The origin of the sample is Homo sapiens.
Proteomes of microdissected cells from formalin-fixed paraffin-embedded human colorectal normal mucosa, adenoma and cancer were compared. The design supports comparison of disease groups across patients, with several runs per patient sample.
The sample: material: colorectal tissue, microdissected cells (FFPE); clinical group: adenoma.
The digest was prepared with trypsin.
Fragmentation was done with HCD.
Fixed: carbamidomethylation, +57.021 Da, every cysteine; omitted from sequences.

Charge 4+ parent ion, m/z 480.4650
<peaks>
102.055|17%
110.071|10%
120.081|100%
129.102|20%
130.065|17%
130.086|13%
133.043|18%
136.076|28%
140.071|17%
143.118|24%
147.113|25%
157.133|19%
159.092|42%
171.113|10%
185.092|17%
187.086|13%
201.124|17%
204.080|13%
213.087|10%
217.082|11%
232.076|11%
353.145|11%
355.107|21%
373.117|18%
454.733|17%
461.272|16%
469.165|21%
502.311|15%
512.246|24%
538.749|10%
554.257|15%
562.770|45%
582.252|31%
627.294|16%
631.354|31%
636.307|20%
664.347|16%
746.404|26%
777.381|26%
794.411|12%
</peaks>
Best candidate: ETCAWFTDNYEQARK (99%)
Chemical formula: C83H119N23O28S
Precursor error: -0.3 ppm
Intensity explained: 65%
Backbone bonds with an ion: 8 of 14
Protein match: GDP-L-fucose synthase (GFUS, Q13630)
Species: Homo sapiens
Observed mass: 1917.831 Da
Fragment matches:
120.081 → immonium F
562.770 → y9^2
159.092 → immonium W
631.354 → y5
136.076 → immonium Y
777.381 → y6-NH3
147.113 → y1
512.246 → y8^2
129.102 → y1-H2O
636.307 → y10^2
133.043 → immonium C(cam)
373.117 → b3-H2O
454.733 → y7^2
102.055 → a1
627.294 → y10-H2O^2
502.311 → y4
554.257 → y9-NH3^2
130.086 → y1-NH3
204.080 → int(CA-CO)
794.411 → y6
232.076 → int(CA)
217.082 → int(TD)
213.087 → b2-H2O